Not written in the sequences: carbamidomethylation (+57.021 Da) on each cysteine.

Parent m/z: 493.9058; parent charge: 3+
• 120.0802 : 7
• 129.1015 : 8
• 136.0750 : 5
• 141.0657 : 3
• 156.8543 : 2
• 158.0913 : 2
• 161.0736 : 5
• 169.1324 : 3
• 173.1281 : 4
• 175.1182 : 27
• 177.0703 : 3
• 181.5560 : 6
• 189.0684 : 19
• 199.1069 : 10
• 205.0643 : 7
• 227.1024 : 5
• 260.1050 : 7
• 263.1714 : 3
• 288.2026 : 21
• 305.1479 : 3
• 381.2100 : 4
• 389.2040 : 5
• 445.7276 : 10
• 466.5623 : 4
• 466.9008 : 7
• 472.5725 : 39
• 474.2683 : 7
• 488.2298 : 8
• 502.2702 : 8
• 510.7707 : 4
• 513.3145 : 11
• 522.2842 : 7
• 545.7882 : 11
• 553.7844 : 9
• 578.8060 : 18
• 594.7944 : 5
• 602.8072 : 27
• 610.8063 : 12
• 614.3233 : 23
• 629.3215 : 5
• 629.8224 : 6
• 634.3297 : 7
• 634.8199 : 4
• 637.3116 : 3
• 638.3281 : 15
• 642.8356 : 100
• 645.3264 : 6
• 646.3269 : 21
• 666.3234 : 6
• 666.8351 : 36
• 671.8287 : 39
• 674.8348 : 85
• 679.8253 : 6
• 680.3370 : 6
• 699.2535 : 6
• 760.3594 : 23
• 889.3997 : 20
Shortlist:
#1 M(ox)GANSLERMGLER (medium)
#2 MGANSLERM(ox)GLER (very low)
Localization is not certain.
Protein's organism: Homo sapiens
Matched peaks (best match): 175.1182 (y1); 474.2683 (y4); 381.2100 (y6²⁺); 445.7276 (y7²⁺); 502.2702 (y8²⁺); 545.7882 (y9²⁺); 602.8072 (y10²⁺); 638.3281 (y11²⁺); 666.8351 (y12²⁺); 205.0643 (b2); 158.0913 (y1-NH3); 629.3215 (y11-H2O²⁺); 629.8224 (y11-NH3²⁺); 141.0657 (b2-CH4SO); 177.0703 (a2); 472.5725 (precursor-CH4SO³⁺); 488.2298 (precursor-NH3³⁺)

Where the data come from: Organism(s): Homo sapiens. The sample: strain: HAP1; material: cells; genotype: ADO knockout, transfected with JUNB-FLAG plasmid; health: chronic myelogenous leukemia derived cell line; treatment: non-targeting control siRNA; dose: 25 nM siRNA; medium: IMDM; extract: JUNB-FLAG immunoprecipitation (Flag-Trap), Arg-C digest. MS instrument: Orbitrap Eclipse | fragmentation: HCD.